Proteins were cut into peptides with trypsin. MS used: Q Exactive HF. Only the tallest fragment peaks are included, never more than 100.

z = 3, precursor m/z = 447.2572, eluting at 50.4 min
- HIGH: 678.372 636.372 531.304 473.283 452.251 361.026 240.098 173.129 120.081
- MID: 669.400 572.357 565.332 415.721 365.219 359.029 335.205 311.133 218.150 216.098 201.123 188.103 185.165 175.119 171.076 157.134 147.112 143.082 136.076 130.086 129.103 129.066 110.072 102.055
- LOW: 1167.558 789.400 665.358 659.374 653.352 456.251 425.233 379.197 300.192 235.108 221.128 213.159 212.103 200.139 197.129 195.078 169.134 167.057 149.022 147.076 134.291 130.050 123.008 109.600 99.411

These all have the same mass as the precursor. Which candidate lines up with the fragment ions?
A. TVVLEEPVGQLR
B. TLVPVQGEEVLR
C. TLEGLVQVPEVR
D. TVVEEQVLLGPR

Result: A, TVVLEEPVGQLR. Matched ions (b and y): 7 for A, 2 for B, 1 for C and 3 for D.

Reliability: near certain
Matched peaks:
102.055 E immonium
173.129 a2
175.119 y1
201.123 b2
300.192 b3
335.205 y6++
473.283 y4
572.357 y5
653.352 b6-H2O
669.400 y6